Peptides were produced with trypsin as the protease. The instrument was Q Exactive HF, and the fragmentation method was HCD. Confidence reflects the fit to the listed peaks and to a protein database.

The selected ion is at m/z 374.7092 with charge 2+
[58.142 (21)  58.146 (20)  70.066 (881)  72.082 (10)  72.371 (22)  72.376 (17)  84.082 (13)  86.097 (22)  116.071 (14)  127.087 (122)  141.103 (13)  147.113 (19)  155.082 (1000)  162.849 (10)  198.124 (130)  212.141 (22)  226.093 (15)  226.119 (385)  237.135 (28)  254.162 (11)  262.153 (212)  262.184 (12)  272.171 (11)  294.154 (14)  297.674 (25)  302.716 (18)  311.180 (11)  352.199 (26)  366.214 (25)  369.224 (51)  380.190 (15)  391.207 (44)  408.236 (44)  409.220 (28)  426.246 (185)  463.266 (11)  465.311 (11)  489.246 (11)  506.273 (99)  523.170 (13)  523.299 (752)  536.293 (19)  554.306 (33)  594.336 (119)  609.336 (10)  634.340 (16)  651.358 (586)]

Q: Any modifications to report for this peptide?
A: No modification to report.

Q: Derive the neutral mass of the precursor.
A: 747.404 Da, calculated as (m/z − 1.00728) × 2.

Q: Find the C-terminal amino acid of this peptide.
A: That is proline (P).

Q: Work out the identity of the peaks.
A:
70.066: immonium P
116.071: y1+
127.087: a2+
155.082: b2+
198.124: a3+
226.119: b3+
254.162: y2-H2O+
262.153: y5++
272.171: y2+
297.674: y6++
352.199: y3-NH3+
369.224: y3+
380.190: b5+
408.236: y4-H2O+
409.220: y4-NH3+
426.246: y4+
506.273: y5-NH3+
523.299: y5+
594.336: y6+
651.358: y7+

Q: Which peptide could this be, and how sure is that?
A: PGAPGPRP, 99%

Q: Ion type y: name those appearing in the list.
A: y1, y2, y3, y4, y5, y6 and y7.

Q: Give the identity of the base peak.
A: The ion b2+ gives the peak at m/z 155.082; it corresponds to the first 2 residues (PG), charge 1+.

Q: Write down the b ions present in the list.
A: b2, b3 and b5.

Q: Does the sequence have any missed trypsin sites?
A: No site was missed.